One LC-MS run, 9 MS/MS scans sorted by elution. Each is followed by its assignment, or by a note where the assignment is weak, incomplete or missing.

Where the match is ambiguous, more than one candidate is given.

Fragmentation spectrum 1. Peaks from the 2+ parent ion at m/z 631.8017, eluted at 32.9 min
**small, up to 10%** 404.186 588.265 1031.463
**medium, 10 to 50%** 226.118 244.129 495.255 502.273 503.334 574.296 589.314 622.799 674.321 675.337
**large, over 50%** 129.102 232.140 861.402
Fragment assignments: 232.140 = y2, 404.186 = y4, 574.296 = y6, 675.337 = y7, 861.402 = y9, 495.255 = y10(2+), 588.265 = b6, 1031.463 = b11, 622.799 = precursor-H2O(2+), 244.129 = internal DK
Top hit: TGDKGETGLGDGR (0.99)
Explained intensity: 66%
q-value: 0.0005

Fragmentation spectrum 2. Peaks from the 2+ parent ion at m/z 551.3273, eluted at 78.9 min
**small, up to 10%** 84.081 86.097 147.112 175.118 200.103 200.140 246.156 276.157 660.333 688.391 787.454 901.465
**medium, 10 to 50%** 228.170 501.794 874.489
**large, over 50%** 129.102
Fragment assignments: 147.112 = y1, 276.157 = y2, 688.391 = y6, 787.454 = y7, 874.489 = y8, 501.794 = y9(2+), 228.170 = b2, 129.102 = y1-H2O, 84.081 = Imm-K-NH3, 86.097 = Imm-L/I
Top hit: VKSVAELVEK (0.99)
Explained intensity: 90%
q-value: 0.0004

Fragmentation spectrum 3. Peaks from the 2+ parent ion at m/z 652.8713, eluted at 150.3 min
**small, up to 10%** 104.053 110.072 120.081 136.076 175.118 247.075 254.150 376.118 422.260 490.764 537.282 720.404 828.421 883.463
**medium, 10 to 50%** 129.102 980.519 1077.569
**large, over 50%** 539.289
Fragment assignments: 720.404 = y6, 883.463 = y7, 980.519 = y8, 490.764 = y8(2+), 1077.569 = y9, 539.289 = y9(2+), 120.081 = Imm-F, 136.076 = Imm-Y
Top hit: VKPPYAVFLRD (0.90)
Explained intensity: 69%
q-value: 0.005

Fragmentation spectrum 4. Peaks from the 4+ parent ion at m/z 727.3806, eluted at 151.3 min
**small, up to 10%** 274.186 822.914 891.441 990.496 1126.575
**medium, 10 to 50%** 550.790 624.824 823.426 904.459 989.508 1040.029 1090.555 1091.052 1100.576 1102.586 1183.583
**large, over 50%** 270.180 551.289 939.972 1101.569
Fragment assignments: 904.459 = y15(2+), 939.972 = y16(2+), 989.508 = y17(2+), 1040.029 = y18(2+), 1090.555 = y19(2+), 1183.583 = y21(2+), 270.180 = b3, 1091.052 = y19(2+) iso1
Top hit: VGLVATDATTVAYVEGRPYAPKGEQWK (0.90)
Explained intensity: 55%
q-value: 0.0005

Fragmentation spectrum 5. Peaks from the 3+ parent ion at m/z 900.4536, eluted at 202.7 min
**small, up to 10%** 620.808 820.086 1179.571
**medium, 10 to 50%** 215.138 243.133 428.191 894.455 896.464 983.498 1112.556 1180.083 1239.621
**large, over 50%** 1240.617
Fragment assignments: 896.464 = y7, 983.498 = y8, 1112.556 = y9, 1240.617 = y10, 620.808 = y10(2+), 1179.571 = y20(2+), 243.133 = b2, 215.138 = a2, 894.455 = precursor-H2O(3+)
Top hit: EIVGEKELVDFTVQESPFDRFSK (0.90)
Explained intensity: 80%
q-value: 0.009

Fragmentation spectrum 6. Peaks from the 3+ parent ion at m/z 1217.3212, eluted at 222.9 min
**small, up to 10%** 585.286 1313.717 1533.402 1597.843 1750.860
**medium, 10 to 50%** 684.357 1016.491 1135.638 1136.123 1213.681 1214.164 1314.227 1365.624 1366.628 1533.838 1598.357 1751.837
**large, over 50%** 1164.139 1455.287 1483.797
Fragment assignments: 1135.638 = y22(2+), 1164.139 = y23(2+), 1213.681 = y24(2+), 1313.717 = y26(2+), 1455.287 = y28(2+), 1483.797 = y29(2+), 1597.843 = y31(2+), 585.286 = b6, 684.357 = b7, 1314.227 = y26(2+) iso1, 1598.357 = y31(2+) iso1
Top hit: LADGVEVGPWSIVGPDVEIGEGTVIGPHVVLKGPTR (0.60) / something unlisted (0.40)

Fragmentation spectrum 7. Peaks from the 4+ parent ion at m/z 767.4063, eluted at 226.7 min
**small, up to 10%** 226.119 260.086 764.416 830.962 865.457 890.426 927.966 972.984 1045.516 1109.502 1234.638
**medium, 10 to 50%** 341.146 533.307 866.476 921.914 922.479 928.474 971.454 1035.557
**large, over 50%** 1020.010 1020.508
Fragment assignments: 764.416 = y8, 865.457 = y9, 922.479 = y10, 1035.557 = y11, 830.962 = y17(2+), 866.476 = y18(2+), 226.119 = b3, 1109.502 = b11, 341.146 = internal PQD
Top hit: GAPTGQWAPQDLLAGQDVLLLGTGPGVAAHR (0.90)
Explained intensity: 32%
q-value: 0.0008

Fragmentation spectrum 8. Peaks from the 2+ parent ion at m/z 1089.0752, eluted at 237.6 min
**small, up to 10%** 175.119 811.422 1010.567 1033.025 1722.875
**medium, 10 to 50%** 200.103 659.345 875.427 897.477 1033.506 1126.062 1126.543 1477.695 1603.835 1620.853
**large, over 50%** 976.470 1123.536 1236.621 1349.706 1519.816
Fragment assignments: 175.119 = y1, 659.345 = y6, 875.427 = y8, 976.470 = y9, 1123.536 = y10, 1236.621 = y11, 1349.706 = y12, 1519.816 = y14, 1620.853 = y15, 1603.835 = y15-NH3, 811.422 = b8-NH3
Top hit: LDINTTGLLLFTTDGELANR (0.90)
Explained intensity: 78%
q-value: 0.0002

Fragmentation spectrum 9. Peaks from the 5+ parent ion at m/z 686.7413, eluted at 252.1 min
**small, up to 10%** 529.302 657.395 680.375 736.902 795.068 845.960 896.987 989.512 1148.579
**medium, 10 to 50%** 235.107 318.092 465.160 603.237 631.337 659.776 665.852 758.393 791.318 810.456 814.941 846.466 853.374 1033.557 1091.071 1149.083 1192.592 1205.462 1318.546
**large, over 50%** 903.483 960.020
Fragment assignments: 529.302 = y5, 657.395 = y6, 665.852 = y13(2+), 758.393 = y15(2+), 814.941 = y16(2+), 235.107 = b2, 1205.462 = b12, 603.237 = b12(2+), 1318.546 = b13, 659.776 = b13(2+)
Top hit: YASASHESGDAELIAEAVLNAADSAVMVKPDVAK (0.60) / something unlisted (0.40)

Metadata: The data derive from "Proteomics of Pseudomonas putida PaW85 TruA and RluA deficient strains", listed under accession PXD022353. The sample was taken from Pseudomonas putida KT2440. Recorded for this sample: strain: PaW85 (KT2440 isogenic); material: whole cells; genotype: wild type; medium: M9 glucose + casamino acids; time: mid-log phase. Cleavage enzyme: trypsin. Source instrument: LTQ Orbitrap XL.